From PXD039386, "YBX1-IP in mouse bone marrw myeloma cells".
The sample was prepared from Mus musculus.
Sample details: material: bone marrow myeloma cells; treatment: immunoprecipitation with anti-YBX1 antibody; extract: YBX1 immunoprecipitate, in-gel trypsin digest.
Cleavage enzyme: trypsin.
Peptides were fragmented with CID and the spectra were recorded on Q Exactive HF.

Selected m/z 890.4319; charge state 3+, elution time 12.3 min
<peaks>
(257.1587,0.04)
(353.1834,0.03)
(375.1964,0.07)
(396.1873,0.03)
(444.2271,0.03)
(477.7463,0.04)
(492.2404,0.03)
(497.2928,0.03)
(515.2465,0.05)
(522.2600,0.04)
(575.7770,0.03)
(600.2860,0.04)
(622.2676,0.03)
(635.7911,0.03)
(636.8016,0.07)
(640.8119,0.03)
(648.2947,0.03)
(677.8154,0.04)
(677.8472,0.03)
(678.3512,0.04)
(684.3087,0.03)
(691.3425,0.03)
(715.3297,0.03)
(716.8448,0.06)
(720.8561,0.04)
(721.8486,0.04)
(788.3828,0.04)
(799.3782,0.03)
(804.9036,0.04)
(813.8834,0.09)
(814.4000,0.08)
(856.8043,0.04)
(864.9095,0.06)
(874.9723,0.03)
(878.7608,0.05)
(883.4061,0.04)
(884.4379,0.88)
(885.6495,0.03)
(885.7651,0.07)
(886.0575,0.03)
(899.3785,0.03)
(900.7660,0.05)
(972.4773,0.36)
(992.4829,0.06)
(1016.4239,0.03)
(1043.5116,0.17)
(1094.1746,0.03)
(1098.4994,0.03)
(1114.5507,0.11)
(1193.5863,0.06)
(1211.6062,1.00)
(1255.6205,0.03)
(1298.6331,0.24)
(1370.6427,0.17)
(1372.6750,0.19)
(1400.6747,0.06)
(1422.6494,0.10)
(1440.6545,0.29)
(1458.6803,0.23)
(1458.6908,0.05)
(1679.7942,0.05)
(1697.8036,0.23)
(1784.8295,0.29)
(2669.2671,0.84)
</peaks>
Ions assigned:
* 1211.6062 = y12
* 884.4379 = parent-H2O³⁺
* 2669.2671 = parent
* 972.4773 = y9
* 1440.6545 = b14-H2O
* 1784.8295 = b18
* 1298.6331 = y13
* 1458.6803 = b14
* 1697.8036 = b17
* 1043.5116 = y10
* 1114.5507 = y11
* 813.8834 = b16²⁺
* 375.1964 = y3
* 1193.5863 = y12-H2O
* 1679.7942 = b17-H2O
* 600.2860 = b11²⁺
* 257.1587 = b2
* 677.8154 = b13-NH3²⁺
* 522.2600 = y10²⁺
* 788.3828 = y7
* 444.2271 = y4-H2O
* 635.7911 = b12²⁺
* 1098.4994 = b10
* 691.3425 = y14-H2O²⁺
* 640.8119 = y13-H2O²⁺
ID: (cam)-AKPAAQSEEETATSPAASPTPQSAER (prob. 15%) or AK(cam)PAAQSEEETATSPAASPTPQSAER (prob. 15%)
Observed mass: 2668.274 Da